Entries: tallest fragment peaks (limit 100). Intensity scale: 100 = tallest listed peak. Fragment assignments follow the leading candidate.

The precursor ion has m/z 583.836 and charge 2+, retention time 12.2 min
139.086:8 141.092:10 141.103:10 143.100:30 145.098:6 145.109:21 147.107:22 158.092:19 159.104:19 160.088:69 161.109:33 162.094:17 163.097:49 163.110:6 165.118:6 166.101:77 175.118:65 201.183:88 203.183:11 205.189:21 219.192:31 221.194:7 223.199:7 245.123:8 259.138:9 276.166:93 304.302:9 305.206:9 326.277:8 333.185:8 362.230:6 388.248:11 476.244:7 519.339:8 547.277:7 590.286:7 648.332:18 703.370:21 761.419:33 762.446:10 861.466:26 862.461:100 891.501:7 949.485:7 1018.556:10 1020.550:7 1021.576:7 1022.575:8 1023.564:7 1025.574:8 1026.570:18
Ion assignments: y1 (175.118), y2 (276.166), y4 (476.244), y5 (547.277), y6 (648.332), y7 (761.419), b2 (519.339), b6 (891.501), y1-NH3 (158.092), y2-NH3 (259.138)
Likeliest peptide: [iTRAQ8plex]-TLTAAETR 0.99
Modified residues: an iTRAQ 8-plex tag on the N-terminus | Molecular formula: C42[13C]7H87N14[15N]O17 | Share of listed intensity explained: 24% | Source protein: Parvalbumin (A0A3Q1EDM1) | Precursor neutral mass: 1165.657 Da | Residues the ladder does not order: A5-E6

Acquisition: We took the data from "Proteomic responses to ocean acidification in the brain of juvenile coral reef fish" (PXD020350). Taxonomy: Acanthochromis polyacanthus. Sample details: material: whole brain; time: juvenile, 5 weeks old; extract: protein, tryptic peptides, SCX fractionated; mixed channels: control and elevated CO2 (short-term, long-term, inter-generational) for sensitive and tolerant parental phenotypes. The digest was prepared with trypsin. The measurements were made on Q Exactive HF.